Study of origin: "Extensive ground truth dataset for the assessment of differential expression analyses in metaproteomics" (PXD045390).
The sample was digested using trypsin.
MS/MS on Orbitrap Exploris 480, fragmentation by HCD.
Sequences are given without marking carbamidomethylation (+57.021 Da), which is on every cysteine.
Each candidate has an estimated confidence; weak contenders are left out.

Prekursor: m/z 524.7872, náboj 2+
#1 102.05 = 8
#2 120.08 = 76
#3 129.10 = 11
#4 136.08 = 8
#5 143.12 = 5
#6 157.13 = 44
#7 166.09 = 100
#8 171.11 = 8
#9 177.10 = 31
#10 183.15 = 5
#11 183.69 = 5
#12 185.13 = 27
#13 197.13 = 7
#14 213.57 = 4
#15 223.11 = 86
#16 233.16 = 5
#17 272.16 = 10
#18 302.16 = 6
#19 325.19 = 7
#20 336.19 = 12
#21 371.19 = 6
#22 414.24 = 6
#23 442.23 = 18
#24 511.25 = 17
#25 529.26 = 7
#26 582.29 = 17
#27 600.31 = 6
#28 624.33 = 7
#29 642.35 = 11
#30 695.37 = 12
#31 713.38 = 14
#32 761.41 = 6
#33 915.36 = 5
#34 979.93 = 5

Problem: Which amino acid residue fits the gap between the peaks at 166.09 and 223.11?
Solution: With a residue mass of 57.02, glycine (G) matches the gap of 57.02.

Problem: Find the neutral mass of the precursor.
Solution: 1047.560 Da, the result of (m/z minus 1.00728) times 2.

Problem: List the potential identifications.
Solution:
1. AIEGALSALGF [0.98]

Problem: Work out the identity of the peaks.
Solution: 102.05 -> imm E, 120.08 -> imm F, 143.12 -> internal LG-CO, 157.13 -> a2+, 166.09 -> y1+, 171.11 -> internal LG, 185.13 -> b2+, 223.11 -> y2+, 272.16 -> internal ALS, 336.19 -> y3+, 371.19 -> b4+, 414.24 -> a5+, 442.23 -> b5+, 624.33 -> b7-H2O+, 642.35 -> b7+, 695.37 -> b8-H2O+, 713.38 -> b8+

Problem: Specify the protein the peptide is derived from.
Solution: Phosphoribosylformylglycinamidine synthase subunit PurS (purS, A0A8G2MU76, Rhizobium leguminosarum), residues 21 to 31.

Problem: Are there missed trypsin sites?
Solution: There are none.